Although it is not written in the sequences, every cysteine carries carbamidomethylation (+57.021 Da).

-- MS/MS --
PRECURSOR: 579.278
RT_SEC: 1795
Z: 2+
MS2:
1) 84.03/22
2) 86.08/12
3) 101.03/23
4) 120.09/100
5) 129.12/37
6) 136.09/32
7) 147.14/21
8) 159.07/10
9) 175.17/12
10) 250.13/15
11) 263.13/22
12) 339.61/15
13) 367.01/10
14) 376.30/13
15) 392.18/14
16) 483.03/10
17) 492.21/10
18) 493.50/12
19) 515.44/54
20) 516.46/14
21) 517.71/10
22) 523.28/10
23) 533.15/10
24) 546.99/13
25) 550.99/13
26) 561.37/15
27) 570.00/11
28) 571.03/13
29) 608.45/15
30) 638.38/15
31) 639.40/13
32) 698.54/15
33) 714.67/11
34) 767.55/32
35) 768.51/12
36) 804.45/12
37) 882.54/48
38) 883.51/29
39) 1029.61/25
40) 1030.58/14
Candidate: GAFDEFDTKK
Probability correct: 0.99
Modifications: none; Matched intensity: 51%; Protein's organism: Toxoplasma gondii; Observed mass: 1156.541 Da
Fragment ions: 120.09 -> Imm-F; 515.44 -> y8++; 882.54 -> y7+; 129.12 -> b2+; 767.55 -> y6+; 1029.61 -> y8+; 101.03 -> a2+; 147.14 -> y1+; 638.38 -> y5+; 1030.58 -> y8+ isotope; 376.30 -> y3+; 550.99 -> y9++; 768.51 -> y6+ isotope

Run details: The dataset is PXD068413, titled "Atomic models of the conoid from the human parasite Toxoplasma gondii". Sample species: Toxoplasma gondii. The peptides come from proteins digested with trypsin. MS used: Orbitrap Eclipse. MS2 resolution: low (0.5 m/z tolerance).